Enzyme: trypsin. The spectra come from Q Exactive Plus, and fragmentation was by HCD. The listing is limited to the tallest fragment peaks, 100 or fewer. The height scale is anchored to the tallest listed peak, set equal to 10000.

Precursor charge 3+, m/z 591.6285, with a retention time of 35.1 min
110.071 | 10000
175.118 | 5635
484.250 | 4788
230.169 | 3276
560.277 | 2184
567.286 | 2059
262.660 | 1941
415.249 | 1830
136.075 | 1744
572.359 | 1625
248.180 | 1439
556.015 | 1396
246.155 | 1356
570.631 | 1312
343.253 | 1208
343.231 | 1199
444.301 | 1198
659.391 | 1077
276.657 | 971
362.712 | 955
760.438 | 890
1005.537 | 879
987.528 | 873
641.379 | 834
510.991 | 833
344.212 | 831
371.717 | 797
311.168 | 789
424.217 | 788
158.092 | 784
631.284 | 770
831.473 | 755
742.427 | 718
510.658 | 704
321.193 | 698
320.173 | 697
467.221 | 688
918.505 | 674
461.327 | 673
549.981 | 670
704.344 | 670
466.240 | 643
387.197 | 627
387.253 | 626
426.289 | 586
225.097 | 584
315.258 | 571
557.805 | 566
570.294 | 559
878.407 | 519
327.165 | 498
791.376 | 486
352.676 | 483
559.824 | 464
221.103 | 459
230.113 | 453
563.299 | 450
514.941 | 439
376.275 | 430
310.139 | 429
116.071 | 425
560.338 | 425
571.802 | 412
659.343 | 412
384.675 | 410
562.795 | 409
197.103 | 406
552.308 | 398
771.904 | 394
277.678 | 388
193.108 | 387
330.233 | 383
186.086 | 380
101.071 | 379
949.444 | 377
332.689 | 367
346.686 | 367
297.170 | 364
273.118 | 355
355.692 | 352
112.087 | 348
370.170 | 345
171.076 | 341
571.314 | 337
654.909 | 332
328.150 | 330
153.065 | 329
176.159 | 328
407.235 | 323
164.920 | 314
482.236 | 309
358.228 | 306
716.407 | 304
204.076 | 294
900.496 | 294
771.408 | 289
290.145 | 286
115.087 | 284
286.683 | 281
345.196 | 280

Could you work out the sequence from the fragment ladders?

Converting the precursor at m/z 591.6285 (3+) to neutral mass gives 1771.864 Da.

y ions: C-terminus first, starting mass water plus a proton (19.018):
y1 175.118: +156.100 = R
y2 290.145: +115.027 = D
y3 387.197: +97.052 = P
y4 484.250: +97.053 = P
y5 631.284: +147.034 = M(+15.99)
Whole peptide (MH+) minus the last y ion: 1141.59 = a stretch of undetermined residues

b ladder, starting at 1.007 for a proton, read from the N-terminus:
b1 343.253: +342.246 = L/I with the terminal +229.16
b2 444.301: +101.048 = T
b3 572.359: +128.058 = Q
b4 659.391: +87.032 = S
b5 760.438: +101.047 = T
b6 831.473: +71.035 = A
b7 918.505: +87.032 = S
b8 1005.537: +87.032 = S

Between the cleavages of b 1005.537 and y 631.284, by the precursor mass: 137.06 = H

It matches [TMT6plex]-ITQSTASSHM[Oxidation]PPDR, which is 1771.873 Da by calculation. The ladders do not distinguish L from I.

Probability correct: 99%
Marked peaks: immonium Q = 101.071, immonium H = 110.071, immonium R-NH3 = 112.087, y1-NH3 = 158.092, y1 = 175.118, int. SH-CO = 197.103, int. SH = 225.097, int. TQ = 230.113, intact tag = 230.169, y2-NH3 = 273.118, y2 = 290.145, int. PPD = 310.139, a1 = 315.258, b1 = 343.253, y6-CH4SO++ = 352.676, y3-NH3 = 370.170, y6++ = 384.675, y3 = 387.197, b2-H2O = 426.289, b2 = 444.301, y4-H2O = 466.240, y4-NH3 = 467.221, y4 = 484.250, b9-H2O++ = 562.795, b9-H2O++ isotope = 563.299, y5-CH4SO = 567.286, prec-CH4SO+++ = 570.294, b9++ = 571.802, b3 = 572.359, y5 = 631.284, b4-H2O = 641.379, b4 = 659.391, y6-CH4SO = 704.344, b5-H2O = 742.427, b5 = 760.438, b13-NH3++ = 791.376, b6 = 831.473, y8-CH4SO = 878.407, b7-H2O = 900.496, b7 = 918.505, y9-CH4SO = 949.444, b8-H2O = 987.528, b8 = 1005.537